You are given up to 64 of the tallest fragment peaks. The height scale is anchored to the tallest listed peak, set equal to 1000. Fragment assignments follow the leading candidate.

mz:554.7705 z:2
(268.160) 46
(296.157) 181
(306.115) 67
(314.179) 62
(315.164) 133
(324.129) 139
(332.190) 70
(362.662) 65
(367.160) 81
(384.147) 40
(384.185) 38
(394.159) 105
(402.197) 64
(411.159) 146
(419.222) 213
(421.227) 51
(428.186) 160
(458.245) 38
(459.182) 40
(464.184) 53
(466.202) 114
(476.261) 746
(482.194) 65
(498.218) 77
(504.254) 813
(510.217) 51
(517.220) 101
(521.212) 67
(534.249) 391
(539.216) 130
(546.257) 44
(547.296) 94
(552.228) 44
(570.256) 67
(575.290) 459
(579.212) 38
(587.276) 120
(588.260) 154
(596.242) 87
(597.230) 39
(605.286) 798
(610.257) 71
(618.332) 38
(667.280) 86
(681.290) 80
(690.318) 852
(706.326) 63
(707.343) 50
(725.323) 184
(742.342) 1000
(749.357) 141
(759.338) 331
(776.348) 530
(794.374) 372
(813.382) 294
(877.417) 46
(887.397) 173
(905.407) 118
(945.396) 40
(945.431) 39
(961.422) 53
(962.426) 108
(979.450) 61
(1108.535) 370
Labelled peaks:
- y3, 332.190
- y4, 419.222
- y5, 534.249
- y6, 605.286
- y7, 742.342
- y8, 813.382
- b3, 296.157
- b5, 504.254
- b6, 575.290
- b7, 690.318
- b9, 905.407
- b10, 962.426
- y3-H2O, 314.179
- y3-NH3, 315.164
- y4-NH3, 402.197
- y5-NH3, 517.220
- y6-H2O, 587.276
- y6-NH3, 588.260
- y7-NH3, 725.323
- b8-H2O, 759.338
- b9-H2O, 887.397
- b10-NH3, 945.396
- a5, 476.261
- a6, 547.296
- a9, 877.417
- prec-NH3++, 546.257
- prec, 1108.535
- HAD internal, 324.129
- HADS internal, 411.159
Call: [-17.0265]-QLAAHADSQGK
Posterior probability: 99%
Precursor error: -4.0 ppm
Cleavages seen: 8 of 10
Observed mass: 1107.526 Da
Order taken from the database: Q1-A3

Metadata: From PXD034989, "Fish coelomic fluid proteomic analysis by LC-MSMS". Cleaved with trypsin. The spectra were recorded on timsTOF Pro.